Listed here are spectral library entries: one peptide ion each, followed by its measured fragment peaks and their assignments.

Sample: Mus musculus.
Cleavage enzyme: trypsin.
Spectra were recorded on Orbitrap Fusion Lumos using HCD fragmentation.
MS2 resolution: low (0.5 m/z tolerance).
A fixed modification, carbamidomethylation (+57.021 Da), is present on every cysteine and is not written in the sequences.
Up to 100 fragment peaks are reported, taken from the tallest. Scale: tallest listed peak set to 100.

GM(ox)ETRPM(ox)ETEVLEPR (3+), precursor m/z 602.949
[
141.06 : 5,
147.14 : 7,
171.12 : 5,
182.09 : 5,
183.12 : 4,
188.04 : 11,
201.12 : 4 = y(3) 2+,
205.07 : 15 = b(2),
235.06 : 8,
236.14 : 5,
263.12 : 8,
264.14 : 9,
272.17 : 19 = y(2),
273.26 : 6,
334.22 : 12 = b(3),
335.14 : 14,
340.13 : 9,
341.17 : 11,
372.23 : 5,
401.18 : 7 = y(3),
404.19 : 5,
422.31 : 7 = y(7) 2+,
429.29 : 6,
433.75 : 27,
483.26 : 4,
485.15 : 8,
485.73 : 29,
486.20 : 13,
489.15 : 4,
489.65 : 6,
492.25 : 4,
510.60 : 5,
511.14 : 5,
514.25 : 27 = y(4),
515.32 : 10 = y(4) 13C,
516.14 : 4,
518.75 : 100,
519.43 : 6,
519.79 : 4,
522.26 : 5,
524.22 : 5,
533.16 : 7,
548.48 : 7,
559.15 : 5,
560.18 : 6,
560.78 : 5,
563.67 : 5,
569.77 : 5,
575.48 : 18,
576.19 : 15,
578.14 : 7,
579.37 : 4,
581.48 : 23,
581.89 : 47,
582.32 : 20,
582.73 : 7,
584.15 : 4,
585.22 : 18,
586.13 : 8,
586.45 : 6,
588.77 : 8 = b(10)-H2O 2+,
589.24 : 6,
591.20 : 9 = b(5),
592.14 : 4 = b(5) 13C,
593.77 : 9,
594.39 : 11,
594.78 : 8,
596.98 : 6,
597.65 : 9 = b(10) 2+,
598.13 : 8,
598.63 : 5,
608.77 : 6 = y(10) 2+,
613.30 : 21 = y(5),
614.38 : 9 = y(5) 13C,
615.36 : 5,
638.19 : 5,
686.94 : 12 = y(11) 2+,
737.31 : 27 = y(12) 2+,
737.87 : 19,
738.40 : 8,
742.42 : 13 = y(6),
743.35 : 7 = y(6) 13C,
761.81 : 4,
762.34 : 4,
769.61 : 11,
770.38 : 13,
774.35 : 7,
792.90 : 9 = y(13)-H2O 2+,
793.33 : 5,
801.86 : 54,
802.37 : 58 = y(13) 2+,
802.89 : 25,
803.42 : 9,
843.45 : 5 = y(7),
866.35 : 7,
873.34 : 5,
970.44 : 5,
972.40 : 6,
1036.48 : 7,
1194.39 : 4 = b(10)
]
Chance of being right: 99%

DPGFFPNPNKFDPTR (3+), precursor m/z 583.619
[
147.08 : 17,
155.11 : 6,
167.14 : 7,
173.14 : 8,
175.13 : 8 = y(1),
185.14 : 51 = a(2),
186.13 : 8,
187.16 : 6,
199.16 : 8,
201.08 : 9,
212.12 : 15,
213.11 : 38 = b(2),
214.08 : 6,
227.20 : 5,
252.07 : 8 = b(3)-H2O,
270.13 : 42 = b(3),
271.08 : 9,
302.14 : 6,
312.12 : 7,
313.19 : 10,
340.26 : 7,
365.13 : 6,
371.17 : 6,
373.18 : 65 = y(3),
374.24 : 15 = y(3) 13C,
389.18 : 26 = a(4),
390.15 : 7,
417.17 : 21 = b(4),
418.18 : 7 = b(4) 13C,
449.25 : 6,
459.18 : 8,
470.17 : 7 = y(4)-H2O,
471.20 : 6,
480.12 : 6,
487.75 : 21 = y(8) 2+,
488.31 : 16 = y(4),
525.36 : 6,
527.76 : 6,
536.22 : 9,
540.10 : 8,
540.61 : 7,
545.21 : 43 = y(9) 2+ or y(14) 3+,
545.86 : 84,
548.39 : 12,
549.01 : 11,
552.08 : 5,
552.93 : 6,
555.29 : 6,
556.10 : 7,
564.15 : 25 = b(5),
565.28 : 22,
566.25 : 44,
567.15 : 17,
571.95 : 26,
572.51 : 15,
574.27 : 6,
575.23 : 10,
577.51 : 7,
577.92 : 9 = parent-H2O 3+,
578.32 : 14,
585.82 : 6,
593.22 : 89 = y(10) 2+,
593.75 : 61,
594.33 : 34,
595.14 : 7,
610.72 : 6,
611.31 : 8,
631.32 : 6 = b(11) 2+,
635.23 : 22 = y(5),
636.33 : 15,
637.33 : 6,
658.32 : 6,
658.74 : 5,
666.78 : 100 = y(11) 2+,
667.26 : 71,
667.78 : 33,
668.28 : 10,
688.78 : 5 = b(12) 2+,
725.00 : 8,
734.32 : 7,
740.30 : 24 = y(12) 2+,
740.81 : 21,
741.26 : 11,
741.78 : 7,
763.26 : 7 = y(6),
768.82 : 78 = y(13) 2+,
769.34 : 68,
769.94 : 45,
774.30 : 7,
775.17 : 13 = b(7),
778.32 : 9,
813.29 : 11,
941.40 : 12,
960.37 : 12,
961.37 : 8,
974.49 : 20 = y(8),
975.46 : 12 = y(8) 13C,
1164.47 : 11,
1165.37 : 6,
1185.45 : 8 = y(10)
]
Chance of being right: 99%

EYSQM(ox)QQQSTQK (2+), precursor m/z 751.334
[
129.11 : 9 = y(1)-H2O,
147.08 : 12 = y(1),
247.05 : 12,
258.06 : 15,
265.25 : 20 = a(2),
266.26 : 8,
275.11 : 16 = y(2) or b(2)-H2O,
276.16 : 21,
293.02 : 8 = b(2),
310.13 : 9,
333.18 : 14,
362.07 : 13 = b(3)-H2O,
380.10 : 8 = b(3),
392.23 : 12,
411.09 : 8,
458.99 : 9,
461.22 : 16,
463.28 : 39 = y(4),
464.26 : 18,
490.19 : 17 = b(4)-H2O,
547.22 : 8,
548.28 : 25,
561.33 : 8,
562.67 : 9,
571.23 : 8,
573.23 : 8 = y(5)-H2O,
574.28 : 26 = y(5)-NH3,
578.25 : 15,
584.30 : 8,
588.17 : 12,
591.23 : 29 = y(5),
592.34 : 13 = y(5) 13C,
596.16 : 9,
605.90 : 48,
606.36 : 17,
620.22 : 16,
623.67 : 10,
628.26 : 16,
630.23 : 8,
637.13 : 8 = b(5)-H2O,
638.26 : 15 = b(5)-NH3,
645.13 : 8,
648.22 : 15,
649.16 : 9,
651.14 : 9,
654.29 : 8,
655.10 : 14 = b(5),
656.28 : 10,
670.13 : 14,
672.32 : 18,
673.25 : 9,
685.44 : 12,
688.26 : 100,
690.21 : 10,
691.16 : 27,
692.06 : 8,
692.42 : 10,
692.85 : 11,
698.14 : 13,
699.35 : 22,
699.78 : 20,
702.26 : 10,
702.65 : 13,
703.32 : 10,
706.62 : 10,
708.24 : 25,
709.01 : 9,
710.86 : 17,
711.30 : 10,
714.23 : 10,
716.26 : 11,
717.23 : 9,
719.43 : 18 = y(6),
720.32 : 37,
720.73 : 16,
721.42 : 17,
722.44 : 9,
725.71 : 13,
730.88 : 10,
732.22 : 65,
732.62 : 12,
734.25 : 70,
734.76 : 12,
735.29 : 32,
735.97 : 12,
743.31 : 28,
743.87 : 22,
753.86 : 15,
758.22 : 8,
766.15 : 9,
830.36 : 21,
847.29 : 12 = y(7),
848.42 : 22,
849.27 : 8,
994.36 : 14 = y(8),
995.48 : 31,
1107.41 : 11,
1124.47 : 9,
1210.56 : 14 = b(10)-NH3,
1211.43 : 11 = b(10)-NH3 13C
]
Chance of being right: 99%